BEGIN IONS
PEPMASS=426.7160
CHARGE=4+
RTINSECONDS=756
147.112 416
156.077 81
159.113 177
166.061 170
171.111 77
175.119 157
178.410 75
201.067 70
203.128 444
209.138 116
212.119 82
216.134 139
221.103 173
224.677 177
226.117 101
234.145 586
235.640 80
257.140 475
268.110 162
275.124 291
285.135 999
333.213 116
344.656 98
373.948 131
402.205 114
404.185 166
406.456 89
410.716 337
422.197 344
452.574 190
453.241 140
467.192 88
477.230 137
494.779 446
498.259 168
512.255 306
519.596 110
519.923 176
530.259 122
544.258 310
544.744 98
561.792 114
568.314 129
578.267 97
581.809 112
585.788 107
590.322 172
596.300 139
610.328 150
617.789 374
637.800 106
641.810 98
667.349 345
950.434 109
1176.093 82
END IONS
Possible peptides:
1. FHHM[+15.9949]FAGRPHHVSK	99%
PTMs: oxidation on M4 | Elemental formula: C77H110N26O17S | Precursor error: +5.0 ppm | Share of listed intensity explained: 49% | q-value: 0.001
Identified fragments:
- 147.112: y1+
- 216.134: y2-H2O+
- 234.145: y2+
- 235.640: y4++
- 257.140: a2+
- 275.124: int(HH)
- 285.135: b2+
- 333.213: y3+
- 404.185: b3-H2O+
- 410.716: parent-CH4SO++++
- 422.197: b3+
- 453.241: y4-NH3+
- 494.779: y9++
- 519.596: y13+++
- 519.923: b13+++
- 568.314: y10++
- 617.789: b10++

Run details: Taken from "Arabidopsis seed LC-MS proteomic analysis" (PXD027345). In terms of species, the sample is from Arabidopsis thaliana. Recorded for this sample: strain: Columbia-0; material: germinating seeds; genotype: wild type; extract: total protein, chloroform/methanol precipitation, tryptic digest. Proteolysis was carried out with trypsin. MS/MS on Q Exactive HF, fragmentation by HCD.